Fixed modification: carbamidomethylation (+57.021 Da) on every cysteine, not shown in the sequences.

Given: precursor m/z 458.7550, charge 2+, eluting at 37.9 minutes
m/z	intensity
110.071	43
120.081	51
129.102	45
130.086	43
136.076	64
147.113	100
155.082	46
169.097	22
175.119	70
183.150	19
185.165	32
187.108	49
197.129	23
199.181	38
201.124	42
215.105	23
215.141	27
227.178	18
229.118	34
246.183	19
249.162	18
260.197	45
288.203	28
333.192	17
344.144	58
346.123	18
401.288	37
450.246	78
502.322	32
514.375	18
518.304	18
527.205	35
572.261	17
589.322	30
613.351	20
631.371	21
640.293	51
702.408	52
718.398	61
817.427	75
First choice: VDIDDLVK [near certain]
Elemental formula: C40H69N9O15
Monoisotopic mass: 915.4913 Da
Error: +4.5 ppm
Backbone bonds with an ion: 5 of 7
Protein match: Mitochondrial proton/calcium exchanger protein (LETM1, Q0VCA3)
Residues: 676-683
Stretches of unproven order: D4-L6
Ions assigned: 129.102 -> y1-H2O; 130.086 -> y1-NH3; 147.113 -> y1; 187.108 -> a2; 215.105 -> b2; 246.183 -> y2; 450.246 -> precursor-NH3^2+; 589.322 -> y5; 702.408 -> y6; 817.427 -> y7

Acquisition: The sample analysed here came from Bos taurus. Sample conditions: strain: Holstein; material: rumen epithelium. The protein sample was treated with trypsin for digestion. Instrument: Q Exactive HF (fragmentation by HCD).